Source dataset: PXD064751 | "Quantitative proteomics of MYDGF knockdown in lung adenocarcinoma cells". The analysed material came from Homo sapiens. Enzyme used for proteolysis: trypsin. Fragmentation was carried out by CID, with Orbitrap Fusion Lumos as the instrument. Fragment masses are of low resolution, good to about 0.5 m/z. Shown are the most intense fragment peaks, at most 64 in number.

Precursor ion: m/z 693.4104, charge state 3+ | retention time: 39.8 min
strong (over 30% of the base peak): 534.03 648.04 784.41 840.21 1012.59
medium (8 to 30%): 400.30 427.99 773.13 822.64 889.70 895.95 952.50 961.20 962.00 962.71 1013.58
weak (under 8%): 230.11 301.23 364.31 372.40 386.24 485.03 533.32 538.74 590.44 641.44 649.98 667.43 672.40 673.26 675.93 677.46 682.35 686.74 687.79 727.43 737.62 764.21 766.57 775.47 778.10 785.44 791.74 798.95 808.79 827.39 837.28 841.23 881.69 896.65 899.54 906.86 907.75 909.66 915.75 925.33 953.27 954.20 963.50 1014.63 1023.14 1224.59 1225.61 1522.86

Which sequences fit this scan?
1. (tmt)-AVPK(tmt)PDLDSYVFLR (almost certain)

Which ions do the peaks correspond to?
301.23 b1, 372.40 a2, 400.30 b2, 427.99 b4 2+, 534.03 b6 2+, 590.44 b7 2+, 648.04 b8 2+, 773.13 b10 2+, 784.41 y6, 785.44 y6 iso1, 822.64 b11 2+, 840.21 y12 2+, 889.70 y13 2+, 895.95 b12 2+, 899.54 y7, 952.50 b13 2+, 1012.59 y8, 1013.58 y8 iso1, 1224.59 y10, 1225.61 y10 iso1

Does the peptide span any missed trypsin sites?
Missed sites: 0.

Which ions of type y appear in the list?
y6, y7, y8, y10, y12 and y13.